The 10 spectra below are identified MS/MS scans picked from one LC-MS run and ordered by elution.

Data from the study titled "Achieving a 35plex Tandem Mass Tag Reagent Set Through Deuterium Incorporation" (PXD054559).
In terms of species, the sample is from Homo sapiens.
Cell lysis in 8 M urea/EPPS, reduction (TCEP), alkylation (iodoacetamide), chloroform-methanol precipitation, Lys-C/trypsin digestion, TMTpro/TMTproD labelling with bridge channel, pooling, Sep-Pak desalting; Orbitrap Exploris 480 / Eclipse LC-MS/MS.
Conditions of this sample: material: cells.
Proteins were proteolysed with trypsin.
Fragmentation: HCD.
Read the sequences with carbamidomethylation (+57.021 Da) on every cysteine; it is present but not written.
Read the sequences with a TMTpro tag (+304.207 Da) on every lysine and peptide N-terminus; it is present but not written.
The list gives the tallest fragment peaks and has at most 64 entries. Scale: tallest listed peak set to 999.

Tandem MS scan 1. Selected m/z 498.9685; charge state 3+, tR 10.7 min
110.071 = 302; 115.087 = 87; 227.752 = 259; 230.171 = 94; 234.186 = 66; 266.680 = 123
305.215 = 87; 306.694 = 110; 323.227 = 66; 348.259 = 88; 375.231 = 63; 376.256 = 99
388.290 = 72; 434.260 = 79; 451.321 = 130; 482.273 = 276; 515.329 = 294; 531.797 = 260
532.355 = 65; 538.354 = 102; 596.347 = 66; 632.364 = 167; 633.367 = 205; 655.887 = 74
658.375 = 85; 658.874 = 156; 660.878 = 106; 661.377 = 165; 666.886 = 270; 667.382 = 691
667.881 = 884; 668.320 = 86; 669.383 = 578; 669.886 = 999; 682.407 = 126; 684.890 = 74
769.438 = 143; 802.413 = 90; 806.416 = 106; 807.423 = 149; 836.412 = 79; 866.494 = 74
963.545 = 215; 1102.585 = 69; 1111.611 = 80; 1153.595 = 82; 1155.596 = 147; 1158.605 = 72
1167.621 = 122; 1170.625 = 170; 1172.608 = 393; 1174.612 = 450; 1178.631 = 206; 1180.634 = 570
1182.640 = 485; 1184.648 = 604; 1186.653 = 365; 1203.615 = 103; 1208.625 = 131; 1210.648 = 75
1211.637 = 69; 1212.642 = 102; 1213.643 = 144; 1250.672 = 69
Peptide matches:
1. ARPPSGSSK | fairly confident, 90%
Modified residues: only the fixed ones
Share of listed intensity explained: 15%
Protein's organism: Homo sapiens
Measured neutral mass: 1493.884 Da
Peak annotations: {"b2-NH3": 515.329, "y7(2+)": 482.273, "y7": 963.545, "y5": 769.438, "y1": 451.321, "y4": 682.407, "b2(2+)": 266.680, "b3-NH3(2+)": 306.694, "y2": 538.354, "b1": 376.256, "a1": 348.259, "whole tag": 305.215, "y6": 866.494, "b2": 532.355}

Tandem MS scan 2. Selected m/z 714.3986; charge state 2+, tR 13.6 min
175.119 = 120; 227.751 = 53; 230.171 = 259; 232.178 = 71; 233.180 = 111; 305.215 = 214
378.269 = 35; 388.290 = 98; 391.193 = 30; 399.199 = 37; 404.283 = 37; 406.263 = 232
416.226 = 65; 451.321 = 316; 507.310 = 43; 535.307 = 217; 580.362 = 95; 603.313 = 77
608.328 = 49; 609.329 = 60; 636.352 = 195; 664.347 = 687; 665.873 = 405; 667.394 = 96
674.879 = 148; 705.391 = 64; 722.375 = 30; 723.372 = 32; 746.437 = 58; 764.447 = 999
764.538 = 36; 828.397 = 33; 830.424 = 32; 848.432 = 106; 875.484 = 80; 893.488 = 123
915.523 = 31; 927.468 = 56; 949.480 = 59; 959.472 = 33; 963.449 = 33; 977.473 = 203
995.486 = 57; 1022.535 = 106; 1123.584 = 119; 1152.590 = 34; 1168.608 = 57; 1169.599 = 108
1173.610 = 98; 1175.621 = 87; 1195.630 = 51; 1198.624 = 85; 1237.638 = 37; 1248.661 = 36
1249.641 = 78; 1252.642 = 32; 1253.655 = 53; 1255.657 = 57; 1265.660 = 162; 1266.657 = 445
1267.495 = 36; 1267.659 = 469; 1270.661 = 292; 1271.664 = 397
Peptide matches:
1. TEEPSEK | confident, 99%
Modified residues: only the fixed ones
Share of listed intensity explained: 46%
Protein's organism: Homo sapiens
Measured neutral mass: 1426.783 Da
Peak annotations: {"y4": 764.447, "b3": 664.347, "y1": 451.321, "b1": 406.263, "b2": 535.307, "whole tag": 305.215, "b6": 977.473, "a3": 636.352, "y5": 893.488, "b5": 848.432, "y6": 1022.535, "y3": 667.394, "y2": 580.362, "y5-H2O": 875.484, "precursor-H2O(2+)": 705.391, "a6": 949.480, "y4-H2O": 746.437, "a2": 507.310, "a1": 378.269, "b6-H2O": 959.472, "b5-H2O": 830.424}

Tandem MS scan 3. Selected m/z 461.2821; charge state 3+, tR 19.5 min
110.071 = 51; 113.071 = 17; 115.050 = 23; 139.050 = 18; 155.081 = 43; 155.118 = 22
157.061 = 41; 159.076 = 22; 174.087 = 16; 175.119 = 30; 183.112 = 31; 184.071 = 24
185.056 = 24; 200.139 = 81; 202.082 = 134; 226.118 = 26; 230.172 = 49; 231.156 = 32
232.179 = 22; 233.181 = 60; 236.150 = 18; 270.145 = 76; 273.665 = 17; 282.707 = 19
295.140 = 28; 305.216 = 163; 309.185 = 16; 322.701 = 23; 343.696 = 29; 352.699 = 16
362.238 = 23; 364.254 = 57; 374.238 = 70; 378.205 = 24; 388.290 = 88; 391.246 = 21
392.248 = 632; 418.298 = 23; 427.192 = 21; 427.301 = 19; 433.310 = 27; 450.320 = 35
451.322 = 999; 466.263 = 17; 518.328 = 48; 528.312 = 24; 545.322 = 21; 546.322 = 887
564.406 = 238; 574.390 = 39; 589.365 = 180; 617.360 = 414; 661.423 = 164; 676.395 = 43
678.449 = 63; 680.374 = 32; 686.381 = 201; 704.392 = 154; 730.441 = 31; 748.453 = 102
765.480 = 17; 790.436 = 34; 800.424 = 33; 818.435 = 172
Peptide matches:
1. SPGASNLK | confident, 99%
Modified residues: only the fixed ones
Share of listed intensity explained: 82%
Protein's organism: Homo sapiens
Measured neutral mass: 1380.824 Da
Peak annotations: {"y1": 451.322, "b3": 546.322, "b1": 392.248, "b4": 617.360, "y2": 564.406, "b5-H2O": 686.381, "a4": 589.365, "b6": 818.435, "y3-NH3": 661.423, "whole tag": 305.216, "b5": 704.392, "internal SN": 202.082, "y4-NH3": 748.453, "y4-H2O(2+)": 374.238, "y3": 678.449, "a1": 364.254, "a3": 518.328, "internal PG": 155.081, "a5": 676.395, "a6": 790.436, "b6-H2O": 800.424, "y1-H2O": 433.310, "internal PGA": 226.118, "b3-H2O": 528.312, "internal SN-H2O": 184.071, "internal AS": 159.076, "internal PGASN": 427.192, "y2(2+)": 282.707, "y4": 765.480, "internal SN-CO": 174.087}

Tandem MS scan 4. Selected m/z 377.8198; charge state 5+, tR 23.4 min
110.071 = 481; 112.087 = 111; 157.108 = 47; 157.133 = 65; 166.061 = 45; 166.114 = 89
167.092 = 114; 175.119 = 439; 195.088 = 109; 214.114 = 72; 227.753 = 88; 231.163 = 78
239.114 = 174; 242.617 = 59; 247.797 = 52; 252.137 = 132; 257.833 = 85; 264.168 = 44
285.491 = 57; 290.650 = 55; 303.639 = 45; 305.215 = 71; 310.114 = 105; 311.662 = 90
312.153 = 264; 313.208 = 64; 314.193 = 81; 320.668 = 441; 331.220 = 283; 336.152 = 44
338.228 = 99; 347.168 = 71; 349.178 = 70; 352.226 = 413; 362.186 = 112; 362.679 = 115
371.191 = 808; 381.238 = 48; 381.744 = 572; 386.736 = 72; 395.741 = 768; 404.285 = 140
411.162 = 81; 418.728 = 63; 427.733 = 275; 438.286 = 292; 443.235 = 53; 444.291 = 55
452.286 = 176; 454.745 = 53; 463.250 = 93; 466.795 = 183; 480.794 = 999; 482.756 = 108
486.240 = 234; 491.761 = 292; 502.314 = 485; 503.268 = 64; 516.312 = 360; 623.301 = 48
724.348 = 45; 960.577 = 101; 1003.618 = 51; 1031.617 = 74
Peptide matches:
1. RLESLGALTHGDRR | confident, 99%
Modified residues: only the fixed ones
Share of listed intensity explained: 77%
Measured neutral mass: 1884.063 Da
Peak annotations: {"b6(2+)": 480.794, "y6(2+)": 371.191, "b4(2+)": 395.741, "Imm-H": 110.071, "y5(2+)": 320.668, "y1": 175.119, "b3(2+)": 352.226, "b7(2+)": 516.312, "y9(2+)": 491.761, "y2": 331.220, "y7(2+)": 427.733, "y5-NH3(2+)": 312.153, "y4-NH3": 486.240, "b5(2+)": 452.286, "internal TH": 239.114, "y4(2+)": 252.137, "y6-NH3(2+)": 362.679, "internal HG-CO": 167.092, "y6-H2O(2+)": 362.186, "Imm-R-NH3": 112.087, "internal HG": 195.088, "y9-H2O(2+)": 482.756, "internal HGD": 310.114, "b6": 960.577, "y8(2+)": 463.250, "y5-H2O(2+)": 311.662, "y2(2+)": 166.114, "internal THGD": 411.162, "y2-NH3": 314.193, "b1(2+)": 231.163, "b7": 1031.617, "b4-H2O(2+)": 386.736, "y5(3+)": 214.114, "whole tag": 305.215, "y4": 503.268, "y2-H2O": 313.208, "y7-H2O(2+)": 418.728, "y7(3+)": 285.491, "y6(3+)": 247.797, "a7": 1003.618, "y5-NH3": 623.301, "y1-H2O": 157.108, "y6-NH3": 724.348}

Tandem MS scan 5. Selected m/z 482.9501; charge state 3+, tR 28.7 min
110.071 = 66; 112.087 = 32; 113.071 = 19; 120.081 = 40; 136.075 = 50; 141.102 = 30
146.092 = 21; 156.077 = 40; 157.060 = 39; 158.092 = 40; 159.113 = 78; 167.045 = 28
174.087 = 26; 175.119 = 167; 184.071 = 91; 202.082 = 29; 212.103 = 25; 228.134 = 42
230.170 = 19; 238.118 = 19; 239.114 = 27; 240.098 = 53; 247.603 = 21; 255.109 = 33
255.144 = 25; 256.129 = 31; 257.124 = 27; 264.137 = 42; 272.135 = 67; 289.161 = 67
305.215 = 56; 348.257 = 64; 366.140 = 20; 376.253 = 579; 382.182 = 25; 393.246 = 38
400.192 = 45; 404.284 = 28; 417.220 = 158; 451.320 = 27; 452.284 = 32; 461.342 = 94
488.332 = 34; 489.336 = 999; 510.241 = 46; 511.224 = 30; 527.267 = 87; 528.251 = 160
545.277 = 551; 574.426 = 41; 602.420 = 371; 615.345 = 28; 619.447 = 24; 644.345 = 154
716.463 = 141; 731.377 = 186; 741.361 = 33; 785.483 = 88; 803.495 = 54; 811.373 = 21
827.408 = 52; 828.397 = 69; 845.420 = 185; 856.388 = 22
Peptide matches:
1. ALINSVQQNR | confident, 99%
Modified residues: only the fixed ones
Share of listed intensity explained: 81%
Protein's organism: Homo sapiens
Measured neutral mass: 1445.828 Da
Peak annotations: {"b2": 489.336, "b1": 376.253, "y4": 545.277, "b3": 602.420, "y6": 731.377, "y7": 845.420, "y1": 175.119, "y4-NH3": 528.251, "y3": 417.220, "y5": 644.345, "b4": 716.463, "a2": 461.342, "internal NS-H2O": 184.071, "b5-H2O": 785.483, "y4-H2O": 527.267, "y7-NH3": 828.397, "y2-NH3": 272.135, "y2": 289.161, "a1": 348.257, "whole tag": 305.215, "b5": 803.495, "y7-H2O": 827.408, "y3-NH3": 400.192, "internal IN": 228.134, "a3": 574.426, "y1-NH3": 158.092, "Imm-R-NH3": 112.087, "internal NS": 202.082, "internal QQ": 257.124, "internal NS-CO": 174.087}

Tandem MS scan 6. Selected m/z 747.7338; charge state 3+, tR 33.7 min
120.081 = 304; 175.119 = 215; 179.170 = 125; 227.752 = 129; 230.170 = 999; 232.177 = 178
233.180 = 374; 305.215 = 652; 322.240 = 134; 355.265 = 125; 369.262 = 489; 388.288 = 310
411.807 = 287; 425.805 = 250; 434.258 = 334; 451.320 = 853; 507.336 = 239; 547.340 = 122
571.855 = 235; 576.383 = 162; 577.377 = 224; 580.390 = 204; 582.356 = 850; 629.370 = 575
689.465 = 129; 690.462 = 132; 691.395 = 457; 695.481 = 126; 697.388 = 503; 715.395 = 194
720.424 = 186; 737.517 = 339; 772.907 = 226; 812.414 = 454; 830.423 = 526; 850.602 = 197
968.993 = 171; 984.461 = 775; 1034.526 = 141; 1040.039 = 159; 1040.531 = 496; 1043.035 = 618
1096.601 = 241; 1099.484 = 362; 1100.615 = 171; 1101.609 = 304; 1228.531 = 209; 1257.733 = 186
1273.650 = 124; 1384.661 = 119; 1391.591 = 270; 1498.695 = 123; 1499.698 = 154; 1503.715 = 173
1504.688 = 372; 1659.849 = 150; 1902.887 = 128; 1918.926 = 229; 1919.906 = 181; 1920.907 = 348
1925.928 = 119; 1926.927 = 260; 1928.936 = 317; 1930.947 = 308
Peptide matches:
1. KIYEDGDDDMK | confident, 99%
Modified residues: only the fixed ones
Share of listed intensity explained: 47%
Protein's organism: Homo sapiens
Measured neutral mass: 2240.180 Da
Peak annotations: {"y1": 451.320, "y2": 582.356, "y6": 984.461, "whole tag": 305.215, "b5(2+)": 629.370, "b9(2+)": 830.423, "y3": 697.388, "b1(2+)": 369.262, "y4": 812.414, "y10": 1504.688, "y7": 1099.484, "b1": 737.517, "y9": 1391.591, "b2(2+)": 425.805, "b3(2+)": 507.336, "b4(2+)": 571.855, "b8(2+)": 772.907, "y8": 1228.531, "b2": 850.602, "b7(2+)": 715.395, "b5": 1257.733, "b9": 1659.849}

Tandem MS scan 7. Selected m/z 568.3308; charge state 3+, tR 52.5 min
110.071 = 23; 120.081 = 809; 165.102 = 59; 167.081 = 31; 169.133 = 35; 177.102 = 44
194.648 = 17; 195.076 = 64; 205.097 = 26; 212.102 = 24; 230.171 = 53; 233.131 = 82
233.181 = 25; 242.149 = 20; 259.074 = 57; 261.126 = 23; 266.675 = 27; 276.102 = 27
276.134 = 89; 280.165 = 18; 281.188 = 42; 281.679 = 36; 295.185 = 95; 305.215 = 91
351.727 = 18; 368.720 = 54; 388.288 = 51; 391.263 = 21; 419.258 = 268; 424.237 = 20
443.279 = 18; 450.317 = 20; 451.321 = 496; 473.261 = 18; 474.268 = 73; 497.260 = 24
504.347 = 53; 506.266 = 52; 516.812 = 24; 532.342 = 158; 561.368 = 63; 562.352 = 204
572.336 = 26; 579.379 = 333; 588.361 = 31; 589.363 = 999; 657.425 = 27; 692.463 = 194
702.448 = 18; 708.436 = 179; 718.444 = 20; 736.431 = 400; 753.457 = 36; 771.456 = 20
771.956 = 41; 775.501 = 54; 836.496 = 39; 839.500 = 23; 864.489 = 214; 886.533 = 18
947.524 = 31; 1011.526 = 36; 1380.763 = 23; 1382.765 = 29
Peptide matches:
1. NLGFQM(ox)LQK | confident, 99%
Modified residues: oxidation on M6
Share of listed intensity explained: 81%
Protein's organism: Homo sapiens
Measured neutral mass: 1701.971 Da
Peak annotations: {"b3": 589.363, "Imm-F": 120.081, "y1": 451.321, "b4": 736.431, "y2": 579.379, "b1": 419.258, "b5": 864.489, "y2-NH3": 562.352, "y3": 692.463, "a4": 708.436, "b2": 532.342, "whole tag": 305.215, "internal FQ": 276.134, "internal M(ox)L-CO": 233.131, "a3": 561.368, "y4-CH4SO": 775.501, "a2": 504.347, "internal GF-CO": 177.102, "a5": 836.496, "b6": 1011.526, "y2-NH3(2+)": 281.679, "b6-CH4SO": 947.524, "internal QM(ox)": 276.102, "b3-NH3": 572.336, "internal GF": 205.097, "internal M(ox)L": 261.126, "y4": 839.500, "a1": 391.263, "internal LQ": 242.149}

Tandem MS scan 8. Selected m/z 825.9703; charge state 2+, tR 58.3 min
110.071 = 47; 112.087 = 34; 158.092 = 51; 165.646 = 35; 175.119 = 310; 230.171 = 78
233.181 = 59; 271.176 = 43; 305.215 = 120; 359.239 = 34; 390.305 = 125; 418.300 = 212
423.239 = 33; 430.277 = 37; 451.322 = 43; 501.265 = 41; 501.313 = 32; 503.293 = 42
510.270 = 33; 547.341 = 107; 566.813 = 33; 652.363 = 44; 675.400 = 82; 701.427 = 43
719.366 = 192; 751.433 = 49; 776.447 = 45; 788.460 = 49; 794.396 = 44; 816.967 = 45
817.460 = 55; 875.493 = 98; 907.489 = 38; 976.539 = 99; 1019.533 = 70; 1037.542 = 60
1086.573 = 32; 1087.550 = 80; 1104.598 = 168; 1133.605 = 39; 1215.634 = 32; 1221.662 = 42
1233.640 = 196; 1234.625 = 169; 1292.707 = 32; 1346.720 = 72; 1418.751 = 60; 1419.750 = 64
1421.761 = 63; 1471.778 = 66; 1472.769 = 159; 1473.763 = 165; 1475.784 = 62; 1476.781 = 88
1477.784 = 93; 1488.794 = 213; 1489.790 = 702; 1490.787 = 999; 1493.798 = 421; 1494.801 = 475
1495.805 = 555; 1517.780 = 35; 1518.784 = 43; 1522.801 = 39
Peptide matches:
1. LEQTSSSLAAALR | confident, 99%
Modified residues: only the fixed ones
Share of listed intensity explained: 30%
Protein's organism: Homo sapiens
Measured neutral mass: 1649.926 Da
Peak annotations: {"y1": 175.119, "b1": 418.300, "y12": 1233.640, "y11": 1104.598, "a1": 390.305, "whole tag": 305.215, "b2": 547.341, "y10": 976.539, "y9": 875.493, "b3": 675.400, "b11-NH3": 1346.720, "b7-H2O": 1019.533, "b7": 1037.542, "precursor-NH3(2+)": 817.460, "y1-NH3": 158.092, "y8": 788.460, "precursor-H2O(2+)": 816.967, "b4": 776.447, "y7": 701.427, "y2-NH3": 271.176, "b9": 1221.662, "b8-NH3": 1133.605, "y4": 430.277, "y3": 359.239, "Imm-R-NH3": 112.087, "b10": 1292.707, "y5": 501.313, "y12-H2O": 1215.634}

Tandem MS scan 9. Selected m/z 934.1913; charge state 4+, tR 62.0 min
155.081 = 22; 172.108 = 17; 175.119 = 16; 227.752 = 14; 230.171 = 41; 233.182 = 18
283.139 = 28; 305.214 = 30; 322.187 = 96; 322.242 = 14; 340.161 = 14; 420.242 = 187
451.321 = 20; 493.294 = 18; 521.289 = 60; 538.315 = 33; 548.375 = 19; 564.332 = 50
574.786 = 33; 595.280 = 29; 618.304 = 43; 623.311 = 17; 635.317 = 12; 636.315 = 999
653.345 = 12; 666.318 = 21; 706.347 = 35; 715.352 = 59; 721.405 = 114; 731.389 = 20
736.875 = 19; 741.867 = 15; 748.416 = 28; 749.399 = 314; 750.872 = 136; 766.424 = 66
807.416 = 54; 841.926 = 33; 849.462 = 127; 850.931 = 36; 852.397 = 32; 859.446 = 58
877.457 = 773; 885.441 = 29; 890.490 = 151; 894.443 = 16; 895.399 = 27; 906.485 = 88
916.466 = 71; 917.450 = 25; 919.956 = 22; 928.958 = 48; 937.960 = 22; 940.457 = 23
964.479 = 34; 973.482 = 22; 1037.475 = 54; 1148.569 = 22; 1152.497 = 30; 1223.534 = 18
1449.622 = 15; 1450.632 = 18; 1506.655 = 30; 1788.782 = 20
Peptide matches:
1. DRWEEAGPPSALSSSAPGQGPEADGQWASADFR | confident, 99%
Modified residues: only the fixed ones
Share of listed intensity explained: 27%
Protein's organism: Homo sapiens
Measured neutral mass: 3732.736 Da
Peak annotations: {"b1": 420.242, "b11(2+)": 750.872, "y2": 322.187, "b10(2+)": 715.352, "y9": 1037.475, "b12(2+)": 807.416, "b15-H2O(2+)": 928.958, "b13(2+)": 850.931, "b10-H2O(2+)": 706.347, "b16-H2O(2+)": 964.479, "b13-H2O(2+)": 841.926, "b7(2+)": 574.786, "y7": 852.397, "whole tag": 305.214, "y10": 1152.497, "y14": 1506.655, "y5": 595.280, "b14-H2O(2+)": 885.441, "internal PGQ": 283.139, "b15(2+)": 937.960, "b7": 1148.569, "b16(2+)": 973.482, "y6": 666.318, "y17": 1788.782, "y11": 1223.534, "y13 13C": 1450.632, "b8(2+)": 623.311, "b14(2+)": 894.443, "y1": 175.119, "y13": 1449.622, "b11-H2O(2+)": 741.867, "internal PGQG": 340.161}

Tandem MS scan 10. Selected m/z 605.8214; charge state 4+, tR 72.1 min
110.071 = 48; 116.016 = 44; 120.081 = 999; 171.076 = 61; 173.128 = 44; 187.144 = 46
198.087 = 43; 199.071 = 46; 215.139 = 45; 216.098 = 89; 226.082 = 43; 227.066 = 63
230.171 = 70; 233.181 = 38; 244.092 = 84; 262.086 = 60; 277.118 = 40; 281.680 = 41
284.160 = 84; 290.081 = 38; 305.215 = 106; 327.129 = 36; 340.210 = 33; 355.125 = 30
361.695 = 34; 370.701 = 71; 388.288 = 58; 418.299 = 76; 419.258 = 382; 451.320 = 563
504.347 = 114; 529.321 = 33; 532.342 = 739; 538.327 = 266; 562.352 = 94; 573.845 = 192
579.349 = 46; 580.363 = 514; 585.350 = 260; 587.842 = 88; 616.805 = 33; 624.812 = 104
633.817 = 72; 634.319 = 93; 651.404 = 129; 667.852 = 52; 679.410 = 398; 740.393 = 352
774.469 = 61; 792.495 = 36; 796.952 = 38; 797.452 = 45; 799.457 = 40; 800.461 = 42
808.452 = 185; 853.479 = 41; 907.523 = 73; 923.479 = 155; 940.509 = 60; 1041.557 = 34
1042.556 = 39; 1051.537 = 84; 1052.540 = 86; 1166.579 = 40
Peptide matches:
1. NLFEDQNTLTSICEK | confident, 99%
Modified residues: only the fixed ones
Share of listed intensity explained: 69%
Protein's organism: Homo sapiens
Measured neutral mass: 2419.256 Da
Peak annotations: {"Imm-F": 120.081, "b2": 532.342, "y1": 451.320, "y2": 580.363, "b3": 679.410, "b1": 419.258, "y3": 740.393, "b4": 808.452, "b5": 923.479, "a2": 504.347, "whole tag": 305.215, "y2-H2O": 562.352, "internal NT": 216.098, "b6 13C": 1052.540, "b6": 1051.537, "internal DQ": 244.092, "y3(2+)": 370.701, "y5": 940.509, "internal CE-CO": 262.086, "internal TL-CO": 187.144, "internal TL": 215.139, "internal NT-H2O": 198.087, "y4": 853.479, "y2-H2O(2+)": 281.680, "internal FE": 277.118, "y6 13C": 1042.556, "internal CE": 290.081, "y3-H2O(2+)": 361.695, "y6": 1041.557}